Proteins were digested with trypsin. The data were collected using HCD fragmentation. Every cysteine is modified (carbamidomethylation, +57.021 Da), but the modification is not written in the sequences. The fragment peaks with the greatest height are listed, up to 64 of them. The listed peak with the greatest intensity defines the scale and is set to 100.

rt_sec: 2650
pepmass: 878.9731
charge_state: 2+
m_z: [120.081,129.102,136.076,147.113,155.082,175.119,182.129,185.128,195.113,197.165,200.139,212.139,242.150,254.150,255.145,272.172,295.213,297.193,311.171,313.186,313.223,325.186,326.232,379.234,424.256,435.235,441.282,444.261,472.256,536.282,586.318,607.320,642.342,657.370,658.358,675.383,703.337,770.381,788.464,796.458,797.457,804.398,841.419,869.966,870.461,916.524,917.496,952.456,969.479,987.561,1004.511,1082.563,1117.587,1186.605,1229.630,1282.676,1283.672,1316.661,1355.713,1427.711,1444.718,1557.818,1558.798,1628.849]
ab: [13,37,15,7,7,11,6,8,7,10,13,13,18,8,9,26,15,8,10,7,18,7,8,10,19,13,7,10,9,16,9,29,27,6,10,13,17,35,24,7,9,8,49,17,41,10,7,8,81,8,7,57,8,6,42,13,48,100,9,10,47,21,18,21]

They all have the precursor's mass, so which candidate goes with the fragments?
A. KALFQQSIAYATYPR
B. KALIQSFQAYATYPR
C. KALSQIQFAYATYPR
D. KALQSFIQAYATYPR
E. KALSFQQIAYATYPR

Answer: D
Matches among the b and y ions: 14 for A, 16 for B, 15 for C, 21 for D and 16 for E.

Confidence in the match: 0.99
Identified fragments:
  175.119 y1+ +R
  272.172 y2+ +P
  435.235 y3+ +Y
  536.282 y4+ +T
  607.320 y5+ +A
  770.381 y6+ +Y
  841.419 y7+ +A
  969.479 y8+ +Q
  1082.563 y9+ +I
  1229.630 y10+ +F
  1316.661 y11+ +S
  1444.718 y12+ +Q
  1557.818 y13+ +L
  1628.849 y14+ +A
  200.139 b2+ +KA
  313.223 b3+ +L
  441.282 b4+ +Q
  675.383 b6+ +SF
  788.464 b7+ +I
  916.524 b8+ +Q
  987.561 b9+ +A
  255.145 y2-NH3+
  952.456 y8-NH3+
  182.129 b2-H2O+
  295.213 b3-H2O+
  424.256 b4-NH3+
  657.370 b6-H2O+
  658.358 b6-NH3+
  869.966 precursor-H2O++
  870.461 precursor-NH3++
  185.128 int(AL)
  242.150 int(LQ)
  313.186 int(ALQ)
  120.081 F immonium
  136.076 Y immonium